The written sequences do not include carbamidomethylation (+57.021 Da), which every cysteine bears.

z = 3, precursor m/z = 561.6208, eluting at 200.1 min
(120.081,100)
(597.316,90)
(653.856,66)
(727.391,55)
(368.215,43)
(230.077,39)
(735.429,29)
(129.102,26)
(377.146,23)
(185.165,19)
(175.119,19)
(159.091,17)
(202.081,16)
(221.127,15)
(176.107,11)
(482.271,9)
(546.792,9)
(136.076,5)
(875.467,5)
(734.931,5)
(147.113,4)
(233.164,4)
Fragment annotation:
| m/z | ion |
|---|---|
| 175.12 | y_1 |
| 735.43 | y_6 |
| 368.22 | y_6++ |
| 482.27 | y_8++ |
| 546.79 | y_9++ |
| 597.32 | y_10++ |
| 653.86 | y_11++ |
| 727.39 | y_12++ |
| 230.08 | b_2 |
| 377.15 | b_3 |
| 202.08 | a_2 |
| 120.08 | F immonium |
| 136.08 | Y immonium |
Assignment: NDFLTELDALGYRR
How sure: 0.99
Modifications: none; Elemental formula: C74H115N21O24; Theoretical neutral mass: 1681.8424 Da; Error: -1.1 ppm; Bond coverage: 7 of 13; Protein's organism: Pseudomonas putida; Residues whose order the peaks leave open: N1-D2, L7-D8, A9-R13

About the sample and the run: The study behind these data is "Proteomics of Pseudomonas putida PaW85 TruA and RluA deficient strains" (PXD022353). This one is from Pseudomonas putida KT2440. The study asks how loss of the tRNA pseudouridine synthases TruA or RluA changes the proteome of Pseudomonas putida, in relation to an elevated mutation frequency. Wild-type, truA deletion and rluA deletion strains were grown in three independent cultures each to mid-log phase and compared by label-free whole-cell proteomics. Cells grown in M9 glucose + casamino acids to mid-log (OD580 ~1.0); whole-cell proteome trypsin digested; label-free LC-MS/MS on Agilent 1200 nanoLC with LTQ Orbitrap XL; MaxQuant/Perseus quantification. Experimental condition: strain: PaW85 (KT2440 isogenic); material: whole cells; genotype: wild type; medium: M9 glucose + casamino acids; time: mid-log phase. Digest: trypsin. Acquired on LTQ Orbitrap XL.